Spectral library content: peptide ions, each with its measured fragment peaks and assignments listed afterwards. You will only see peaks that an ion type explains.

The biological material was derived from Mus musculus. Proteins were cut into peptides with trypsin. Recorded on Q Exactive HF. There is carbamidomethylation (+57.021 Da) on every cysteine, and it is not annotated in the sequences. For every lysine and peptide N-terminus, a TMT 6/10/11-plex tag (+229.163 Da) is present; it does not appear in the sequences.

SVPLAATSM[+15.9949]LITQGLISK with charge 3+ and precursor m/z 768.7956
101.07,9 [Q immonium]
143.08,7 [AA internal]
183.15,12 [PL-CO internal]
197.13,8 [VP internal]
211.14,8 [PL internal]
215.14,7 [IT internal]
230.11,13 [TQ internal]
230.17,81 [cleaved tag]
235.07,10 [SM[+15.9949] internal]
287.14,14 [TQG internal]
317.20,14 [b1]
376.28,96 [y1]
388.28,16 [a2]
416.27,54 [b2]
463.31,100 [y2]
576.39,56 [y3]
626.41,60 [b4]
689.48,18 [y4]
697.45,80 [b5]
746.50,59 [y5]
857.53,10 [y6-NH3]
869.53,23 [b7]
874.56,11 [y6]
938.55,16 [b8-H2O]
956.56,15 [b8]
975.61,30 [y7]
1039.60,9 [b9-CH4SO]
1103.60,10 [b9]
Reliability: near certain, 99%